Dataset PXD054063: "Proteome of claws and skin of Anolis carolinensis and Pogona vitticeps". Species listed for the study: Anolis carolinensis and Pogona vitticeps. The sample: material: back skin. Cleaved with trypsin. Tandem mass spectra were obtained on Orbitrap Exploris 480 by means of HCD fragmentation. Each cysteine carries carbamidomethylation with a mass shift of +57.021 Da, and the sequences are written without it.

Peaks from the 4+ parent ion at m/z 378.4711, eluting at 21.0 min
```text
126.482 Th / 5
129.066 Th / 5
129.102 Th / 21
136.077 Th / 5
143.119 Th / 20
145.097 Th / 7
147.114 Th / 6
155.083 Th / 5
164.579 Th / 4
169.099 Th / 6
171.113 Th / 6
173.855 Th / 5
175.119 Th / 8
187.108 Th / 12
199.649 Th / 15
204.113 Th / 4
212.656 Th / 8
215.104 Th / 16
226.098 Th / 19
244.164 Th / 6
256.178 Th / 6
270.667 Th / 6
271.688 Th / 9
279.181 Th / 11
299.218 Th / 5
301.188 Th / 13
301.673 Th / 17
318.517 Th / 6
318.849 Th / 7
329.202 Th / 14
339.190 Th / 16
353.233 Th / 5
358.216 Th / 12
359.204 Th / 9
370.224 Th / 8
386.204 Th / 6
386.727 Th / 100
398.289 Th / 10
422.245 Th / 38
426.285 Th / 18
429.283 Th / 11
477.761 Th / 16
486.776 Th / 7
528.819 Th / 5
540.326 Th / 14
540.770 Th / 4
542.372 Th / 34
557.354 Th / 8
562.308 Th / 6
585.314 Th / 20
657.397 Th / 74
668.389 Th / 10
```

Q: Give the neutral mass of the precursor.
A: 1509.855 Da, found by subtracting 1.00728 from the m/z and multiplying the difference by 4.

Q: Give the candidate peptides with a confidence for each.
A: VRAVNQAGISRPSR [secure]

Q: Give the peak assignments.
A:
* 175.119 = y1
* 256.178 = b2
* 270.667 = b5^2
* 299.218 = a3
* 301.673 = y5^2
* 358.216 = y6^2
* 359.204 = y3
* 386.727 = y7^2
* 398.289 = a4
* 422.245 = y8^2
* 426.285 = b4
* 477.761 = y9-17^2
* 540.326 = b5
* 585.314 = y5-17
* 668.389 = b6